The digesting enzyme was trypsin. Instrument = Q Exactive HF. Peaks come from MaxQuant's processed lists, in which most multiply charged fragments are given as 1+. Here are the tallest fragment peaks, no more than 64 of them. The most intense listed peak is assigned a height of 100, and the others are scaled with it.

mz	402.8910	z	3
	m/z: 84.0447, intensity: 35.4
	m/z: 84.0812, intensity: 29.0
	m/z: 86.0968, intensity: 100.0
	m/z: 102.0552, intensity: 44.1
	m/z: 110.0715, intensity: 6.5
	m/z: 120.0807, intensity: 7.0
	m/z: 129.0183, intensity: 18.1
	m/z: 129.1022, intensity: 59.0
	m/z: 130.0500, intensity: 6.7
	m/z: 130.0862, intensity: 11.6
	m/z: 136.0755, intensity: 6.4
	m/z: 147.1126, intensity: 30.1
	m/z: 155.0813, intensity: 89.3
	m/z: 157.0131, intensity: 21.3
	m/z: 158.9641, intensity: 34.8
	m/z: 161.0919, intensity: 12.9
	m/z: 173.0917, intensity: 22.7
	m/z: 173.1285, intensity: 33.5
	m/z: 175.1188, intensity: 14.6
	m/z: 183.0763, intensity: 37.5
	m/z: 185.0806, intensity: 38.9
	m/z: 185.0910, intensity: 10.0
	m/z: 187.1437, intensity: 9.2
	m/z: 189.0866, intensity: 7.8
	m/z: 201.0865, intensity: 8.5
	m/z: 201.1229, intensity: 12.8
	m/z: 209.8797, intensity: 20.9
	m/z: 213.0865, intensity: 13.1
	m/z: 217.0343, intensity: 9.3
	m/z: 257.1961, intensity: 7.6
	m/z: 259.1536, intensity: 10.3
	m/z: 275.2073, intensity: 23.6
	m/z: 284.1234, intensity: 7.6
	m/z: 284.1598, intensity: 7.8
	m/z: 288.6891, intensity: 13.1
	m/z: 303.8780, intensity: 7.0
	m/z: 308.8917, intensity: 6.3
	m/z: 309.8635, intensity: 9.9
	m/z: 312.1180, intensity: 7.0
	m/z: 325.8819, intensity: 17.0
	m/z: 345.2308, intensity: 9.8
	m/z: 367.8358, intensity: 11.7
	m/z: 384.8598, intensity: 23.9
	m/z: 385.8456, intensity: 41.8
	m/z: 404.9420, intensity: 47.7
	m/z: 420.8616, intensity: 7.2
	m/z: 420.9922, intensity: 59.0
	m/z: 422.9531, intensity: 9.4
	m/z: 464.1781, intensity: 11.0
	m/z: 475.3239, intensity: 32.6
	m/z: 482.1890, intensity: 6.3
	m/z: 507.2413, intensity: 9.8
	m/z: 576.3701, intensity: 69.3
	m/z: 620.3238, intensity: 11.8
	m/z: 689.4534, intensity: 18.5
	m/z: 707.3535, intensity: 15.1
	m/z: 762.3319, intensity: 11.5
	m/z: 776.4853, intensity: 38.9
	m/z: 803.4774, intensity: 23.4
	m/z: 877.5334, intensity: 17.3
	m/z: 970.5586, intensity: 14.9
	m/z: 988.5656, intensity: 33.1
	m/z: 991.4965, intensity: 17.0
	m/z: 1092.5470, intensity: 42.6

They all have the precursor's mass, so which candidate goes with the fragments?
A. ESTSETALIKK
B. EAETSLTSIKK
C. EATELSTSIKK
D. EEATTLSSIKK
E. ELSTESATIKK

Option B, EAETSLTSIKK. Count of matched b and y ions: 2 for A, 10 for B, 7 for C, 5 for D and 2 for E.

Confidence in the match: very high, 99%
Fragment ions: 86.0968 -> imm. L/I, 576.3701 -> y5, 129.1022 -> y1-H2O, 102.0552 -> a1, 776.4853 -> y7, 183.0763 -> b2-H2O, 84.0447 -> imm. E-H2O, 988.5656 -> y9-H2O, 475.3239 -> y4, 147.1126 -> y1, 84.0812 -> imm. K-NH3, 275.2073 -> y2, 173.0917 -> a2, 689.4534 -> y6, 877.5334 -> y8, 288.6891 -> y5++, 130.0862 -> y1-NH3, 345.2308 -> y6++, 201.0865 -> b2, 257.1961 -> y2-H2O, 312.1180 -> b3-H2O